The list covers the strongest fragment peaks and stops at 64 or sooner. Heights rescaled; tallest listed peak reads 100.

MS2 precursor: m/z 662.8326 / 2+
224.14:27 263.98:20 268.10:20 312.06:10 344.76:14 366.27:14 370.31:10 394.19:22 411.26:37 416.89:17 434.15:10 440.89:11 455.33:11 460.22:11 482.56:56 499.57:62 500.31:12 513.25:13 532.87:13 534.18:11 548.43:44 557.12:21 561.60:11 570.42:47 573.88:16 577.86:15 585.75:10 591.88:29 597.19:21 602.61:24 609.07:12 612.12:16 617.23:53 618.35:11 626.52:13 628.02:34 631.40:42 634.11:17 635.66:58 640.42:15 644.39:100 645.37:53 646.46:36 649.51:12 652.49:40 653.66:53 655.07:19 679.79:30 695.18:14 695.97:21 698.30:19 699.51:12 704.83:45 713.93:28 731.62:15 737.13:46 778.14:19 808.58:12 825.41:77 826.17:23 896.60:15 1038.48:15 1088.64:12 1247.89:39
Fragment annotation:
499.57,y4
570.42,y5 +A
825.41,y8 +PSA
896.60,y9 +A
500.31,b6
597.19,b7 +P
411.26,b5-H2O
653.66,parent-H2O(2+)
Top hit: ADGGQAPSAAPQVR
P(correct): 0.90
Molecular formula: C54H89N19O20 | Monoisotopic mass: 1323.6531 Da | Precursor error: -1.9 ppm | Share of listed intensity explained: 19% | Bond coverage: 5 of 13 | Organism: Desulfovibrio falkowii | Observed mass: 1323.651 Da | Order not fixed by the main ion series: A1-Q5, S8-A9, P11-R14

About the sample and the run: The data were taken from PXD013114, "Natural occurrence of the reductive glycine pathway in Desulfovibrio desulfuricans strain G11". The sample is from Desulfovibrio falkowii. The sample: strain: G11 (DSM 7057); material: cells; medium: heterotrophic (acetate/H2/CO2/sulphate); time: late exponential phase. Peptides were generated by digestion with trypsin. Mass spectrometer: LTQ Orbitrap. Fragmentation method: CID. Low-resolution MS/MS; allow 0.5 m/z on fragment masses.